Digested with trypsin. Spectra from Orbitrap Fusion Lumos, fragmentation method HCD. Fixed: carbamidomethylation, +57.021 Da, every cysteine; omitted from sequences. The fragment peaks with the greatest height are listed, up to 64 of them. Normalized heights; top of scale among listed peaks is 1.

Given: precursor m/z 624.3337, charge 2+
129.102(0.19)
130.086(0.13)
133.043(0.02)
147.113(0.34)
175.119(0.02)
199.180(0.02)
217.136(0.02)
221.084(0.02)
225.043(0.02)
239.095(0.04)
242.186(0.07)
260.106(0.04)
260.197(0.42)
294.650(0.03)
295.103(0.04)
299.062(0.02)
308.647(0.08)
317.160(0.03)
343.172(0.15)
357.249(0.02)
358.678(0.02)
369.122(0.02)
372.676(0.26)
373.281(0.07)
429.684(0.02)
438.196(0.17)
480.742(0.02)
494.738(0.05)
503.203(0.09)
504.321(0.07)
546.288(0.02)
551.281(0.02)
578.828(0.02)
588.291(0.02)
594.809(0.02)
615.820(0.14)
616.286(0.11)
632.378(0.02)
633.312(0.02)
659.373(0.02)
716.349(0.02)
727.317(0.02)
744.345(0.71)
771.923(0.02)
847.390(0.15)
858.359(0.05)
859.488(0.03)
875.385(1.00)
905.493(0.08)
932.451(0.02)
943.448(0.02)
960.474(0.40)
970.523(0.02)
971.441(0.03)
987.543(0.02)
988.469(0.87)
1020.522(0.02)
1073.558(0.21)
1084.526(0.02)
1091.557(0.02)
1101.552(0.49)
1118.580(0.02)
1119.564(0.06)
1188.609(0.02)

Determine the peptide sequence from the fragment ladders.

Taking the precursor at m/z 624.3337 with its charge of 2+, we get a neutral mass of 1246.653 Da.

y series, C-terminal residue first, counted from water plus a proton (19.018):
y1 147.113: +128.095 = K
y2 260.197: +113.084 = L/I
y3 373.281: +113.084 = L/I
y4 504.321: +131.040 = M
y5 632.378: +128.057 = Q
y7 905.493: +273.115 = a gap (could be C(+57.02) + L/I, or S + W, in either order)
y8 1020.522: +115.029 = D
y9 1091.557: +71.035 = A
The whole peptide (MH+) lies 156.10 above the last y ion, matching R

b ions, from the N-terminus, starting at a proton (1.007):
b ion 343.172: +342.165 = a gap (could be R + W, in either order)
b ion 503.203: +160.031 = C(+57.02)
b ion 616.286: +113.083 = L/I
b ion 744.345: +128.059 = Q
b ion 875.385: +131.040 = M
b ion 988.469: +113.084 = L/I
b ion 1101.552: +113.083 = L/I
From the last b ion up to MH+ less water: 128.10 = K

The spectrum matches RADCLQMILK, whose calculated mass is 1246.653 Da. The ladders do not distinguish L from I.

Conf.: 0.99
Peak annotations: y1 at 147.113, y2 at 260.197, y3 at 373.281, y4 at 504.321, y5 at 632.378, y7 at 905.493, y8 at 1020.522, y9 at 1091.557, b3 at 343.172, b4 at 503.203, b5 at 616.286, b5^2 at 308.647, b6 at 744.345, b6^2 at 372.676, b7 at 875.385, b7^2 at 438.196, b8 at 988.469, b8^2 at 494.738, b9 at 1101.552, b9^2 at 551.281, y1-18 at 129.102, y1-17 at 130.086, y2-18 at 242.186, b6-17 at 727.317, b7-17 at 858.359, b7-17^2 at 429.684, b8-17 at 971.441, b9-17 at 1084.526, a5 at 588.291, a6 at 716.349, a7 at 847.390, a8 at 960.474, a9 at 1073.558, prec-17^2 at 615.820, internal-QM at 260.106, C(cam) immonium at 133.043